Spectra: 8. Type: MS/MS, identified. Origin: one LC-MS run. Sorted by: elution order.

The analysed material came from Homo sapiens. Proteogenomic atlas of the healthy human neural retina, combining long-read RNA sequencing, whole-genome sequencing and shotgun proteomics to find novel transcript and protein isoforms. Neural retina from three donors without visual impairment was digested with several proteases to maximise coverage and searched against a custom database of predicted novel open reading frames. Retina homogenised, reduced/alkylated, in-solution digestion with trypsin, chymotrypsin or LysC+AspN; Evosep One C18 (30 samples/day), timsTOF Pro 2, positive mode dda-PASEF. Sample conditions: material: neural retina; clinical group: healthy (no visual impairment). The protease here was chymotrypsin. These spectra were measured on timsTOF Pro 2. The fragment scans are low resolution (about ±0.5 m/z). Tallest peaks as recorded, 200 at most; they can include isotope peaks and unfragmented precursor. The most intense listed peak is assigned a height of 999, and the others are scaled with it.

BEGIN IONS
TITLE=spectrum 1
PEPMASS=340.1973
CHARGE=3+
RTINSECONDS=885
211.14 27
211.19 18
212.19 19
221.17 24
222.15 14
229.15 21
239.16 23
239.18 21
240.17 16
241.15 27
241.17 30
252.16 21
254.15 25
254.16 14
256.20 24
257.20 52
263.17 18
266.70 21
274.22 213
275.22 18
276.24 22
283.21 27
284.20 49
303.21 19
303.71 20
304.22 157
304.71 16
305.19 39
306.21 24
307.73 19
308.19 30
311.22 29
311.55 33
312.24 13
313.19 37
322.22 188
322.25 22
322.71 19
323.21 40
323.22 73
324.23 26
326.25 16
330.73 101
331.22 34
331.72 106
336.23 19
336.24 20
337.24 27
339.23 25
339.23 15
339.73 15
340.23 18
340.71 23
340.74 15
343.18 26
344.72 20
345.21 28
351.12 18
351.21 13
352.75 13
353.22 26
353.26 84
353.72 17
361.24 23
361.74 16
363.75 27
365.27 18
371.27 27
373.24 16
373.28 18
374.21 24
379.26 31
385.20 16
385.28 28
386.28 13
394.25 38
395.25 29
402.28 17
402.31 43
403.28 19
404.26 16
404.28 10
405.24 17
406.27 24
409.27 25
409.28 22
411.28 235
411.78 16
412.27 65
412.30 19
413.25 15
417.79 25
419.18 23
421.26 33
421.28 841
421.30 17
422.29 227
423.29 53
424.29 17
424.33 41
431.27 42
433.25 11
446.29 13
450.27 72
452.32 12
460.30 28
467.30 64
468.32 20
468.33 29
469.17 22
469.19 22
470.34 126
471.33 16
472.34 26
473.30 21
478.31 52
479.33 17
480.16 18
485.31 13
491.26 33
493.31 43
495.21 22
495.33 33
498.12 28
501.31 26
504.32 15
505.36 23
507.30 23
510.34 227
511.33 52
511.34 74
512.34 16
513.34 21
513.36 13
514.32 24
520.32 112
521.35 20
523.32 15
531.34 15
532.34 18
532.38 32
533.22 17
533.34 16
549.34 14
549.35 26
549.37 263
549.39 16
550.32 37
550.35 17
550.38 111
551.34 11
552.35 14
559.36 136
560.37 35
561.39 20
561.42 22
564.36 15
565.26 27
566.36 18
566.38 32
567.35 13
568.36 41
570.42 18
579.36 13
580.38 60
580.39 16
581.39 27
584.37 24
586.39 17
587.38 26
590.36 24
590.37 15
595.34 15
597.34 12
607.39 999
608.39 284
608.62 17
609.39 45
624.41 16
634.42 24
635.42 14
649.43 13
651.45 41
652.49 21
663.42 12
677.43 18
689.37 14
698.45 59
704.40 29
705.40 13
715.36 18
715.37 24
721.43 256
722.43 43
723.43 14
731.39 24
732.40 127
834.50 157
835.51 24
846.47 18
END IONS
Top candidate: SPLNPVRVH
Estimated confidence: 99%
Also possible: none found
Molecular formula: C45H75N15O12
Cleavage: one end was not made by the enzyme
Fragment assignments: {"607.39": "y5", "721.43": "y6", "411.28": "y3", "510.34": "y4", "304.22": "y5^2", "834.50": "y7", "511.33": "y4 iso1", "722.43": "y6 iso1", "835.51": "y7 iso1"}

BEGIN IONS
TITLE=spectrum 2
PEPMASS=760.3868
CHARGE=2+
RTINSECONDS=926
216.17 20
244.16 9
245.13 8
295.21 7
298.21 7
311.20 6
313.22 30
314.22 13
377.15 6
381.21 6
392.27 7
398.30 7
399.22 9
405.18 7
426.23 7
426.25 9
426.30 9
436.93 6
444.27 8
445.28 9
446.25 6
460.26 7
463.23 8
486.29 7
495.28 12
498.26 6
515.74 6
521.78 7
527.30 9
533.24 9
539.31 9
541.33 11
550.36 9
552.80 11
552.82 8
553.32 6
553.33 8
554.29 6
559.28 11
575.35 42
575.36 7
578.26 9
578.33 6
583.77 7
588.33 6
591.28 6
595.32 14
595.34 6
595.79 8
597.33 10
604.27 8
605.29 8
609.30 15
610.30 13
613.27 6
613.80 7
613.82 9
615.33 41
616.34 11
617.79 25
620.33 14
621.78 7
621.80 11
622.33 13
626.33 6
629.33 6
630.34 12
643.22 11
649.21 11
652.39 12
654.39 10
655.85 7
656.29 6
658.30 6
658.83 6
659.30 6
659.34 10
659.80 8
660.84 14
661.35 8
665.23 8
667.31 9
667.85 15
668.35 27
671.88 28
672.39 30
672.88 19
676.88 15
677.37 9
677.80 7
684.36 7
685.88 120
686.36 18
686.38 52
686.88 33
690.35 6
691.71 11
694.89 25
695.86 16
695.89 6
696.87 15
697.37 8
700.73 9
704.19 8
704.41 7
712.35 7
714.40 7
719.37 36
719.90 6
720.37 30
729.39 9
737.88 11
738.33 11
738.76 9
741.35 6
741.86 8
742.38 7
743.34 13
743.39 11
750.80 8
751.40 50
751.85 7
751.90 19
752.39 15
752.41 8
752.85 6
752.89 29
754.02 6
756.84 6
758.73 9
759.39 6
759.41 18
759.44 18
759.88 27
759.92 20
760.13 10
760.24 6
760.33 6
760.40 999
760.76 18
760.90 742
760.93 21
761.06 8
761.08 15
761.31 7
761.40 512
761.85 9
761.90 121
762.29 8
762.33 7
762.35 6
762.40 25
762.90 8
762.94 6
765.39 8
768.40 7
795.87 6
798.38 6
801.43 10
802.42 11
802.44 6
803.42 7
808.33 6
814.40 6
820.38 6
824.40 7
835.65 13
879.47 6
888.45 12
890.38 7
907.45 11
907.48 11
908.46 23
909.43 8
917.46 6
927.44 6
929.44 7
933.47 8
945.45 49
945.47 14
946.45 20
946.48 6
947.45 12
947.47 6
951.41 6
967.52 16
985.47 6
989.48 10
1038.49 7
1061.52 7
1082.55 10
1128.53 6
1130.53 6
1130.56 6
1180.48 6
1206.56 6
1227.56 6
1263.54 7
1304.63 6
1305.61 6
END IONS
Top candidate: KSVESTSPEPSKIM
Estimated confidence: 99%
Also possible: none found
Molecular formula: C64H110N16O24S
Cleavage: one end was not made by the enzyme
Fragment assignments: {"685.88": "b13^2", "751.40": "p-18^2", "945.45": "b9", "575.35": "y5", "615.33": "b6-17", "719.37": "b7", "216.17": "b2", "888.45": "y8", "495.28": "y9^2", "616.34": "b6-17 iso1", "989.48": "y9", "801.43": "y7", "426.30": "b4-18", "444.27": "b4", "298.21": "b3-17", "704.41": "y6", "798.38": "b8-18", "1304.63": "y12", "1305.61": "y12 iso1", "927.44": "b9-18"}

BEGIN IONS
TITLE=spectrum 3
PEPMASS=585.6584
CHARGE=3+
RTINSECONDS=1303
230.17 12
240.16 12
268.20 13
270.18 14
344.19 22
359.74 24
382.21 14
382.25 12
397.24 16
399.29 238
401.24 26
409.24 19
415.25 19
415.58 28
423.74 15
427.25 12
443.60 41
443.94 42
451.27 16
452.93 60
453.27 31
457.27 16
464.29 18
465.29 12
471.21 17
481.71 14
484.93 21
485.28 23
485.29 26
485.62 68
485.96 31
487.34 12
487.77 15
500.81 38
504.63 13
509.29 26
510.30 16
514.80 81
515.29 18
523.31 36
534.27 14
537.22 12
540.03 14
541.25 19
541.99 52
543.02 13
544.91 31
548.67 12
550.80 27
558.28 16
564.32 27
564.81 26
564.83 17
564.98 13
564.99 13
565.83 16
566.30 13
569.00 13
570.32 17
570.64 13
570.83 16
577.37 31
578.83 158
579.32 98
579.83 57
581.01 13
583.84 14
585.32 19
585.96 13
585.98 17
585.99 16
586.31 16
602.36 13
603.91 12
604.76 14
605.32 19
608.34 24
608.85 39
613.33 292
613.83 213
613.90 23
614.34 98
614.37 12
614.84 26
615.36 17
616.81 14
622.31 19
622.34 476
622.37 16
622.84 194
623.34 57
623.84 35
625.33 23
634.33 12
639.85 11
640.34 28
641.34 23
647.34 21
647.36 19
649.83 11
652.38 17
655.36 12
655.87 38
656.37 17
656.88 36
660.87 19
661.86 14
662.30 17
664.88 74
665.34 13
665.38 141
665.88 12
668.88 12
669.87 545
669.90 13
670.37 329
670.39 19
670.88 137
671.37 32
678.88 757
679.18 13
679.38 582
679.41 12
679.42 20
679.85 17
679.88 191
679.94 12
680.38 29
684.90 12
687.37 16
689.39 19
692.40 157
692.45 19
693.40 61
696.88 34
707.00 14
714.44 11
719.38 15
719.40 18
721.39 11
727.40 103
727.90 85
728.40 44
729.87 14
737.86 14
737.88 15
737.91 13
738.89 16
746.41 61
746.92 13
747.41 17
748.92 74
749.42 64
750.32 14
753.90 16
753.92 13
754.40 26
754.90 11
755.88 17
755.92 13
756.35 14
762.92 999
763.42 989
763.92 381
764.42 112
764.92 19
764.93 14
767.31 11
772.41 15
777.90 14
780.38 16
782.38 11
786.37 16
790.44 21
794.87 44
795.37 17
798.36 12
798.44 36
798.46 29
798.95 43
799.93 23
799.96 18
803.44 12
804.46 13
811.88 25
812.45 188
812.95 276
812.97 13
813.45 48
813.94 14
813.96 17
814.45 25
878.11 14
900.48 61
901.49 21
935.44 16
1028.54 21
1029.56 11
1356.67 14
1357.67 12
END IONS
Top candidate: VRHALDAHQQSIPAVL
Estimated confidence: 99%
Also possible: none found
Molecular formula: C77H127N25O22
Cleavage: one end was not made by the enzyme
Fragment assignments: {"762.92": "b14^2", "763.42": "b7", "678.88": "b12^2", "669.87": "b12-18^2", "622.34": "b11^2", "613.33": "b11-18^2", "399.29": "y4", "812.45": "b15^2", "578.83": "b10^2", "692.40": "b6", "727.40": "y7 or b13^2", "514.80": "b9^2", "746.41": "b7-17", "900.48": "b8", "577.37": "b5", "1028.54": "b9", "901.49": "b8 iso1", "1029.56": "b9 iso1"}

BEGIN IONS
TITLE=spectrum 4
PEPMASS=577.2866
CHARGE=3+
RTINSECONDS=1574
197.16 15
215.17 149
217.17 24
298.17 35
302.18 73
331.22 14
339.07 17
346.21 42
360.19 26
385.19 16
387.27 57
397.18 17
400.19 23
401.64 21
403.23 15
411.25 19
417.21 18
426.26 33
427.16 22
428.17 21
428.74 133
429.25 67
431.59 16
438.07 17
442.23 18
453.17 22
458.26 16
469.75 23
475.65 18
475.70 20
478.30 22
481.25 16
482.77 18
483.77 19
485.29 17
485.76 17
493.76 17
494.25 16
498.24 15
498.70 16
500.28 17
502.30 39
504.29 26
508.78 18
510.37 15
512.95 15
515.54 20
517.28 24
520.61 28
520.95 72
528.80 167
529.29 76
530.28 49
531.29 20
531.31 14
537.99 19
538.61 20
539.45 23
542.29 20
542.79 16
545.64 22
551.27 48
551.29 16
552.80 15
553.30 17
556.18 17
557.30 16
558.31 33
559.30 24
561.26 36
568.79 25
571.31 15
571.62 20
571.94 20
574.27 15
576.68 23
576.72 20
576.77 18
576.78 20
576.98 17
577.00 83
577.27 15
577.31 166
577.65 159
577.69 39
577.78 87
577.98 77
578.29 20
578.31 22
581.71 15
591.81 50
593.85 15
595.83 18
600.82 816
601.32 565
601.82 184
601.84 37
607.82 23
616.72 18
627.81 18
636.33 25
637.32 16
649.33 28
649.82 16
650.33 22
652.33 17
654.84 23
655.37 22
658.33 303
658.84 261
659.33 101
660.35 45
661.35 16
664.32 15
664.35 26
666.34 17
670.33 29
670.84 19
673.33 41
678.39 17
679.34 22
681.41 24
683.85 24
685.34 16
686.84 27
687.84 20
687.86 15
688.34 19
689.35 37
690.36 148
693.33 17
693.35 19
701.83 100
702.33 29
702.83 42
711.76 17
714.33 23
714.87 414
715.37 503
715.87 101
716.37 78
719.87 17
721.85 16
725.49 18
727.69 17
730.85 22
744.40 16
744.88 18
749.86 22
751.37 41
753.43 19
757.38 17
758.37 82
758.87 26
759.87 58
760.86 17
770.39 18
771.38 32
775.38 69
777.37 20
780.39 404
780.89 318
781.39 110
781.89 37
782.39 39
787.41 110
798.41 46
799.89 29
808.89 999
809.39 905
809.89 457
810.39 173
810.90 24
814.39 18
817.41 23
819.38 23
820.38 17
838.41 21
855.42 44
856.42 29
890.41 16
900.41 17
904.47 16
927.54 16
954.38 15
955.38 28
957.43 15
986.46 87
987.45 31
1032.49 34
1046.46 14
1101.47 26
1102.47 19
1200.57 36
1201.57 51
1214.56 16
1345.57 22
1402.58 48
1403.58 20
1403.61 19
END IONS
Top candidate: LGMLDPAEKDEKGMPV
Estimated confidence: 99%
Also possible: none found
Molecular formula: C74H124N18O25S2
Cleavage: one end was not made by the enzyme
Fragment assignments: {"808.89": "y15^2", "714.87": "y13^2", "780.39": "y14^2", "658.33": "y12^2", "215.17": "y2", "758.37": "b14^2 or y7-17", "302.18": "b3", "775.38": "y7", "346.21": "y3", "1200.57": "y11", "1032.49": "y9", "955.38": "b9"}

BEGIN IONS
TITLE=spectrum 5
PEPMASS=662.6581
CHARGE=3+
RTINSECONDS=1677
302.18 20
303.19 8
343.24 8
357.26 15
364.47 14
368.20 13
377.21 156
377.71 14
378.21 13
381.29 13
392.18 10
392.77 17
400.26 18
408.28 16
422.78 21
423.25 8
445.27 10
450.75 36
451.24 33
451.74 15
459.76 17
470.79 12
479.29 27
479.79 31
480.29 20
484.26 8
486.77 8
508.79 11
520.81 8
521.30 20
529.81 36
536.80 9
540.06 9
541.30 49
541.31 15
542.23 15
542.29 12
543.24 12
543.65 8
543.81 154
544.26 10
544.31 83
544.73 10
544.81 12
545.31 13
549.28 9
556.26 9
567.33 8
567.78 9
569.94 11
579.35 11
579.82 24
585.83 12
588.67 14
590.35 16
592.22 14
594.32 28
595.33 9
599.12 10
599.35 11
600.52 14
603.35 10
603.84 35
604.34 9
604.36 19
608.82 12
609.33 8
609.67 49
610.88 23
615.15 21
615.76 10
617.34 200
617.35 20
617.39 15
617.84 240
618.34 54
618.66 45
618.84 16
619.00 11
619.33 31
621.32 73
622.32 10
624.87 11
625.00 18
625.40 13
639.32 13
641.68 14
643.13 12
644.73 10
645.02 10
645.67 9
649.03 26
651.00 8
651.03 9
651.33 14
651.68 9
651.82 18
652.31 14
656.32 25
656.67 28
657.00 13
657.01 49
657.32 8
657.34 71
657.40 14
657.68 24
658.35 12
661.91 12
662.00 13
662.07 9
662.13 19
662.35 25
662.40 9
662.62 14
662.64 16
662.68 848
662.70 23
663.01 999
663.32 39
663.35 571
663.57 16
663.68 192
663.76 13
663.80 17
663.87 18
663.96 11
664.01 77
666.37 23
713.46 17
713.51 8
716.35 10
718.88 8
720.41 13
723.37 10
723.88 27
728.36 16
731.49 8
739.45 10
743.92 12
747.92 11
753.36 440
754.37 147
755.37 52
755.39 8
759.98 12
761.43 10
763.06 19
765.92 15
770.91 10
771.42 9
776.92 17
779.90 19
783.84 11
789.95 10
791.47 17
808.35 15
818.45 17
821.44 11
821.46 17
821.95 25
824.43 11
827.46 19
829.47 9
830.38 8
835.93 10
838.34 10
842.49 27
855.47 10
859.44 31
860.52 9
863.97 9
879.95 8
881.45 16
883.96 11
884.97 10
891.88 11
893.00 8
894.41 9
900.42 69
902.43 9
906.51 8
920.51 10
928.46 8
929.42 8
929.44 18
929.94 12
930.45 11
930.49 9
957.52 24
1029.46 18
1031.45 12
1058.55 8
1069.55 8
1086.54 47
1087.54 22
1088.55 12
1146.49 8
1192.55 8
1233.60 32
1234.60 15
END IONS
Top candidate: KLRFPAEDEFPDLSAHN
Estimated confidence: 99%
Also possible: none found
Molecular formula: C89H132N24O28
Cleavage: one end was not made by the enzyme
Fragment assignments: {"753.36": "y7", "617.34": "b10^2", "377.21": "y7^2", "543.81": "b9^2", "754.37": "y7 iso1", "900.42": "y8", "541.30": "y5", "1086.54": "b9", "450.75": "y8^2", "1233.60": "b10", "842.49": "b7", "656.32": "y6", "957.52": "b8", "1087.54": "b9 iso1", "1029.46": "y9", "713.46": "b6", "1234.60": "b10 iso1"}

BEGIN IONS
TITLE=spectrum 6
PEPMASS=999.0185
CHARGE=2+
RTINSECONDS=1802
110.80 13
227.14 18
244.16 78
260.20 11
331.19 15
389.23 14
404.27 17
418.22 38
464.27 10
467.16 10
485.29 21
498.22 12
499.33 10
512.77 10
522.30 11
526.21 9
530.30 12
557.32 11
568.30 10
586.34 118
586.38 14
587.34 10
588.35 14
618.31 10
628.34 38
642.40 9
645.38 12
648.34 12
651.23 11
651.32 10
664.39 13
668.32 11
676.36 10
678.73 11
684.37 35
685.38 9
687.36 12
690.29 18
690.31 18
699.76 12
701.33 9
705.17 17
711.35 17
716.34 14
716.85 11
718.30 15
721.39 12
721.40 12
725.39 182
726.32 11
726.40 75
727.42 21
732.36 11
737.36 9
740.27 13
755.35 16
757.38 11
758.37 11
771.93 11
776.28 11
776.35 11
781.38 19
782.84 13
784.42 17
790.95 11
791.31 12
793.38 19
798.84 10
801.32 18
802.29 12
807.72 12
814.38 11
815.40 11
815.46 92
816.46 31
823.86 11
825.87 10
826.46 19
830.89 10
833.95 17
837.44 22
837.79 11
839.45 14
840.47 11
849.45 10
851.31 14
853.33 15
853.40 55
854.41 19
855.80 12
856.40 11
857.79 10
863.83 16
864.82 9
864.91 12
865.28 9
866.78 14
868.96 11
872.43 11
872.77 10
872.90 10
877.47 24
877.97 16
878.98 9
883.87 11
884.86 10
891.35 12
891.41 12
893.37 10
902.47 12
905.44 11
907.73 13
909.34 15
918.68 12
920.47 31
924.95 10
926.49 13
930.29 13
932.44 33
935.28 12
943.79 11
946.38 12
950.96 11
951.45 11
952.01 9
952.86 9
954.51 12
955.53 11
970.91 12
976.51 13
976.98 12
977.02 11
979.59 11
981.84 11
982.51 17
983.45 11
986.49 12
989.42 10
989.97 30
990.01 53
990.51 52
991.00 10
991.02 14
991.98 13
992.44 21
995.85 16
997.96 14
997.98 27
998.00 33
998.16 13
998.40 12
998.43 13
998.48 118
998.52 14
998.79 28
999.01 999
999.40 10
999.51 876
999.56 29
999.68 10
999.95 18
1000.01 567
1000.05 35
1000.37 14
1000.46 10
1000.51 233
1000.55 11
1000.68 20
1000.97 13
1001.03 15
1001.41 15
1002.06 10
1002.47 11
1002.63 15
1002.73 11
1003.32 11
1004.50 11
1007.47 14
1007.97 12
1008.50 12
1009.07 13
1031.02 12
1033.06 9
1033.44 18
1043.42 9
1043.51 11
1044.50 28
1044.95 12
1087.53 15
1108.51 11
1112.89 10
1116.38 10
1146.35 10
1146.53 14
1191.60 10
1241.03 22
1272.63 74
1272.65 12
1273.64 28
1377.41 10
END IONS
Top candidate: ASKPTTPTGLGGGFPPLSSPQ
Estimated confidence: 99%
Also possible: none found
Molecular formula: C89H141N23O29
Cleavage: one end was not made by the enzyme
Fragment assignments: {"725.39": "y7", "586.34": "b6", "244.16": "y2", "1272.63": "b14", "990.01": "p-18^2", "628.34": "y6", "418.22": "y4", "877.47": "b19^2", "485.29": "b5", "227.14": "y2-17", "784.42": "b8", "833.95": "b18^2", "331.19": "y3", "954.51": "b10", "986.49": "y10", "1043.51": "y11", "726.32": "y7 iso1", "872.43": "y8", "568.30": "b6-18"}

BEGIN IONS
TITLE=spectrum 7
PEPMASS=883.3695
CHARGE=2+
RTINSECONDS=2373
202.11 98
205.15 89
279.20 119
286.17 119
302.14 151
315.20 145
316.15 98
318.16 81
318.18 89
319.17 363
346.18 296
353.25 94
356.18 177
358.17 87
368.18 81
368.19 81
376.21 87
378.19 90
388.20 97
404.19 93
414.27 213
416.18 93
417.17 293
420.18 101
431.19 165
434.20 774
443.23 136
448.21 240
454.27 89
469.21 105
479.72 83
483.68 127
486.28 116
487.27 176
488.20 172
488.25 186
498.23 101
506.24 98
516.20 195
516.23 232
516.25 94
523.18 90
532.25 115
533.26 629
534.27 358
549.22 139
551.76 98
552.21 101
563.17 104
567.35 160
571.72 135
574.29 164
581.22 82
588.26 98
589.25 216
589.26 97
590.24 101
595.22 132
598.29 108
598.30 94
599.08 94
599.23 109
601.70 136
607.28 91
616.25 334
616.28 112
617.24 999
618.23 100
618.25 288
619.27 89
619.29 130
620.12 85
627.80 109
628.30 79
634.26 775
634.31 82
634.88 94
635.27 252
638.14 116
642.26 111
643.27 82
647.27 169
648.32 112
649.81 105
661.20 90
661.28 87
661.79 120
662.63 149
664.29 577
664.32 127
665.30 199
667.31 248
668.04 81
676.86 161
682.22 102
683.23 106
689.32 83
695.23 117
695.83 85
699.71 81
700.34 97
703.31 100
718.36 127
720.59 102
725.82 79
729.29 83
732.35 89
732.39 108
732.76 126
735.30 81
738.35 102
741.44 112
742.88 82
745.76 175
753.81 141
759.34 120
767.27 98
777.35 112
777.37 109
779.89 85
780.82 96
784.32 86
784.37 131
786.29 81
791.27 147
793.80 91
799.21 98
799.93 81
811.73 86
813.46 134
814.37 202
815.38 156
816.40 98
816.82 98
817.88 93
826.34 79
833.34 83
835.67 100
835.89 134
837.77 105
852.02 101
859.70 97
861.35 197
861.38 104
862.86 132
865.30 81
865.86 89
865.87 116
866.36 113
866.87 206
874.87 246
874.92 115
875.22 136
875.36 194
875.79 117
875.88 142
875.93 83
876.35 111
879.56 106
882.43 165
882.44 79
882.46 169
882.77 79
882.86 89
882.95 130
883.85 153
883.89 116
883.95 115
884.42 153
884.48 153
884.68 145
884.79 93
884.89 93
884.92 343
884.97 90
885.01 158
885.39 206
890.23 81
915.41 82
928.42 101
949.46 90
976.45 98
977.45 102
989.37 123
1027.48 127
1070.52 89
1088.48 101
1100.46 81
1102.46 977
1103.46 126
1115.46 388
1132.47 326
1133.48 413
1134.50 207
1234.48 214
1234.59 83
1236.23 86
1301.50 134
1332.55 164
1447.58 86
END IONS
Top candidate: FNGEGEPEELMVDNW
Estimated confidence: 99%
Also possible: none found
Molecular formula: C77H108N18O28S
Cleavage: one end was not made by the enzyme
Fragment assignments: {"617.24": "b6-17", "1102.46": "b10", "634.26": "b6", "434.20": "y3", "533.26": "y4", "664.29": "y5", "1115.46": "y9-17", "319.17": "y2 or b3", "616.25": "b6-18", "1132.47": "y9", "417.17": "y3-17", "448.21": "b4", "516.23": "y4-17", "488.25": "b5-17", "647.27": "y5-17", "431.19": "b4-17", "1332.55": "b12", "302.14": "b3-17 or y2-17", "1103.46": "b10 iso1", "989.37": "b9", "777.35": "y6", "420.18": "a4", "618.23": "b6-17 iso1", "416.18": "y3-18", "205.15": "y1", "1447.58": "y12 or b13"}

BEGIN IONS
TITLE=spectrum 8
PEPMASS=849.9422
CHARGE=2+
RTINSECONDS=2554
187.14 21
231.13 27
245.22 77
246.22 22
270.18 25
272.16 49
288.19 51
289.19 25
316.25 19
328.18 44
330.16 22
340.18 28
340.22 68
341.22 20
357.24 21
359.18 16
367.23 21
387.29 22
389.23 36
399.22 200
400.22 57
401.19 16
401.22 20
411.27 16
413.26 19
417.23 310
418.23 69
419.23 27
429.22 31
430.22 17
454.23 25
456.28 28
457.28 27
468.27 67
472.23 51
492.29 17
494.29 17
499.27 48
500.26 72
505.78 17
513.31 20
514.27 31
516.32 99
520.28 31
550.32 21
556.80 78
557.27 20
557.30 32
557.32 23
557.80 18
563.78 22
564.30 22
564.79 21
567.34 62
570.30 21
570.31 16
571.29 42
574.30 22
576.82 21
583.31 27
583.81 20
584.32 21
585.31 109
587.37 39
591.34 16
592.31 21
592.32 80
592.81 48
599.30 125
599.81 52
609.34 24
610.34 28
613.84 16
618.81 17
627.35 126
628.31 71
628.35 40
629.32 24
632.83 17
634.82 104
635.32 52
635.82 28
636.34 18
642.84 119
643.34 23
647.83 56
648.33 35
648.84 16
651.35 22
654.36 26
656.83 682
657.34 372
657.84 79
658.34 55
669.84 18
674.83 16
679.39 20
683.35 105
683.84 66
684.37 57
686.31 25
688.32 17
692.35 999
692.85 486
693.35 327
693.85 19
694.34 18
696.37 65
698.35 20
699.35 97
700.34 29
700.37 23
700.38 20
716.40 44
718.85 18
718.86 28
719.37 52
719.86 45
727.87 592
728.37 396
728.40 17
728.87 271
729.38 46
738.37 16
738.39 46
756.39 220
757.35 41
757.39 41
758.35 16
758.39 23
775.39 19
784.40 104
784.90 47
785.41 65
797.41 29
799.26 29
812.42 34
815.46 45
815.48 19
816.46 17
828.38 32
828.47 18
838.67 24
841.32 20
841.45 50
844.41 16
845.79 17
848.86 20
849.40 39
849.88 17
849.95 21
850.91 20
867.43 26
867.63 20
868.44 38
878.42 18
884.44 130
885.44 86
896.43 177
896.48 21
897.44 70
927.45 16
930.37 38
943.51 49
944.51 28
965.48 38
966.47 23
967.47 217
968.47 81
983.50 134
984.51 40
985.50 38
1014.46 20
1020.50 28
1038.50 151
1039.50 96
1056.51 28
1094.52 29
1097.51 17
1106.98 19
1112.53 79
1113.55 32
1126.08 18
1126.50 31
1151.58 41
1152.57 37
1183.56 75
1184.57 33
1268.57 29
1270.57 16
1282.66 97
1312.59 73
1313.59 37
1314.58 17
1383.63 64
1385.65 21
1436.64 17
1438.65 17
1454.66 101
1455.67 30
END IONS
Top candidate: SVTEPLEQVEAEAALL
Estimated confidence: 99%
Also possible: none found
Molecular formula: C74H123N17O28
Cleavage: one end was not made by the enzyme
Fragment assignments: {"728.37": "a7", "417.23": "b4", "756.39": "b7", "399.22": "b4-18", "983.50": "b9", "884.44": "b8", "627.35": "b6", "599.30": "a6", "1454.66": "b14", "516.32": "y5", "699.35": "y7-17", "1282.66": "y12", "885.44": "b8 iso1", "1112.53": "b10", "245.22": "y2", "1183.56": "b11", "1312.59": "b12", "418.23": "b4 iso1", "1383.63": "b13", "400.22": "b4-18 iso1", "288.19": "b3", "943.51": "y9", "738.39": "b7-18", "815.46": "y8", "716.40": "y7", "757.35": "b7 iso1", "984.51": "b9 iso1", "587.37": "y6", "965.48": "b9-18", "1313.59": "b12 iso1", "389.23": "a4", "1184.57": "b11 iso1", "1113.55": "b10 iso1", "514.27": "b5", "1455.67": "b14 iso1", "1094.52": "b10-18", "700.34": "y7-17 iso1", "797.41": "y8-18", "944.51": "y9 iso1", "867.43": "b8-17", "270.18": "b3-18", "609.34": "b6-18", "387.29": "y4", "187.14": "b2"}